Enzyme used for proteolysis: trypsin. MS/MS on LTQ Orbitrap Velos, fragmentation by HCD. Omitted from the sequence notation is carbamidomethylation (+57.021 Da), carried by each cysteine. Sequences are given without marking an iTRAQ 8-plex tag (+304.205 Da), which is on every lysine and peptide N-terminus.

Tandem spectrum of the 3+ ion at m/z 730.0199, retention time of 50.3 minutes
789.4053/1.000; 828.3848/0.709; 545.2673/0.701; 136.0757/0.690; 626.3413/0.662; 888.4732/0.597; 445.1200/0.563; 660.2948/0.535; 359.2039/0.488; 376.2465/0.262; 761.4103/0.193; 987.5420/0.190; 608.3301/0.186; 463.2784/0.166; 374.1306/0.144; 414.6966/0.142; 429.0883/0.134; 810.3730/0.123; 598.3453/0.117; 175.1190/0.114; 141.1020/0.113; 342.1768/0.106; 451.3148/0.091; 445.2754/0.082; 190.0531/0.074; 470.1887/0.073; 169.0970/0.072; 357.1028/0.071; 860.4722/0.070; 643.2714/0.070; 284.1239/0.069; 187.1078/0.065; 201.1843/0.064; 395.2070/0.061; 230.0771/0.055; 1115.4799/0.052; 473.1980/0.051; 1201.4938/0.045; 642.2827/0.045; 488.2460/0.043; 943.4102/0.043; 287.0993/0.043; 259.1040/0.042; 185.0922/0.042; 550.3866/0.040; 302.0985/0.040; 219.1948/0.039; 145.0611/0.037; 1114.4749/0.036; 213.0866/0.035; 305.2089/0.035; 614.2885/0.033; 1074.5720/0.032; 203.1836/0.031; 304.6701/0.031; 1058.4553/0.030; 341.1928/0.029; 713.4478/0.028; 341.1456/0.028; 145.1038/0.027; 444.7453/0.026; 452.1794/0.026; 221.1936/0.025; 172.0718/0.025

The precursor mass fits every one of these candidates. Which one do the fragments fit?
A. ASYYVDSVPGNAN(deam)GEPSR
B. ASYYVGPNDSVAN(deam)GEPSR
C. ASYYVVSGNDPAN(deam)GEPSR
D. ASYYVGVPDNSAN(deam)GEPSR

ASYYVVSGNDPAN(deam)GEPSR, choice C. In terms of matched b and y ions, the counts are 10 for A, 10 for B, 17 for C and 10 for D.

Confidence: firm, 99%
Fragment ions:
136.0757  immonium Y
141.1020  int PA-CO
145.0611  int SG
169.0970  int PA
172.0718  int GN
175.1190  y1
185.0922  int PS
187.1078  int VS
213.0866  int DP
230.0771  int ND
259.1040  int SGN
284.1239  int DPA
287.0993  int GND
302.0985  int N(deam)GE
305.2089  whole tag
341.1456  int PAN(deam)G
341.1928  y3-H2O
342.1768  y3-NH3
359.2039  y3
374.1306  int SGND
376.2465  b1
414.6966  y8 2+
445.2754  b2-H2O
463.2784  b2
470.1887  int PAN(deam)GE
488.2460  y4
545.2673  y5
598.3453  a3
608.3301  b3-H2O
626.3413  b3
642.2827  y6-H2O
643.2714  y6-NH3
660.2948  y6
761.4103  a4
789.4053  b4
810.3730  y8-H2O
828.3848  y8
860.4722  a5
888.4732  b5
943.4102  y9
987.5420  b6
1074.5720  b7
1114.4749  y11
1201.4938  y12